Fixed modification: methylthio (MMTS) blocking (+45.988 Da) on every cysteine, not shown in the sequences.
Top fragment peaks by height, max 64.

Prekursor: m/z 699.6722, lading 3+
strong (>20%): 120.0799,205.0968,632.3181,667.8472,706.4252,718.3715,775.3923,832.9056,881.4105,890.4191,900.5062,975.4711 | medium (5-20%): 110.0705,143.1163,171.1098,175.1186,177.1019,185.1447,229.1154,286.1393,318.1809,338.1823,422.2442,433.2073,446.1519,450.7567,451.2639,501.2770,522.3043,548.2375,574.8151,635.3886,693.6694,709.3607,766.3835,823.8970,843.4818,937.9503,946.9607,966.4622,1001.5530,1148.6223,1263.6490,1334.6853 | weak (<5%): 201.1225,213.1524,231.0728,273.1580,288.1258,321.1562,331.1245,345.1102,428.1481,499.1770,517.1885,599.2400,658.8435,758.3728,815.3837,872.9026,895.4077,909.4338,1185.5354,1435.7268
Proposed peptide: FGLDDNTADFTGHALALYR
How sure: 0.99
PTMs: none | Chemical formula: C94H137N25O30 | Share of listed intensity explained: 87% | Protein: Rab GDP dissociation inhibitor (HPBE_LOCUS9202, A0A183FNT2) | Organism: Heligmosomoides polygyrus | Measured neutral mass: 2095.995 Da | Order not fixed by the main ion series: none
Ion assignments:
immonium H: 110.0705
immonium F: 120.0799
y1: 175.1186
a2: 177.1019
b2: 205.0968
GLD internal: 286.1393
b3: 318.1809
y2-NH3: 321.1562
DNT internal: 331.1245
y2: 338.1823
y7^2+: 422.2442
b4: 433.2073
DDNT internal: 446.1519
y8^2+: 450.7567
y3: 451.2639
y9^2+: 501.2770
y4: 522.3043
b5: 548.2375
y10^2+: 574.8151
y5: 635.3886
y12-H2O^2+: 658.8435
y12^2+: 667.8472
precursor-H2O^3+: 693.6694
y6: 706.4252
y13-H2O^2+: 709.3607
y13^2+: 718.3715
y14-H2O^2+: 766.3835
y14^2+: 775.3923
y15-H2O^2+: 823.8970
y15^2+: 832.9056
y7: 843.4818
y16-H2O^2+: 881.4105
y16^2+: 890.4191
y8: 900.5062
y17-H2O^2+: 937.9503
y17^2+: 946.9607
y18-H2O^2+: 966.4622
y18^2+: 975.4711
y9: 1001.5530
y10: 1148.6223
y11: 1263.6490
y12: 1334.6853
y13: 1435.7268

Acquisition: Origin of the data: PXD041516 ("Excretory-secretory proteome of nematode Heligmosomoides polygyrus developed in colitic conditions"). The sample material stems from Heligmosomoides polygyrus bakeri. Experimental condition: material: excretory-secretory products; time: L4 stage (6 days post infection). Proteolysis: trypsin. The mass spectrometer used for acquisition was LTQ Orbitrap Elite.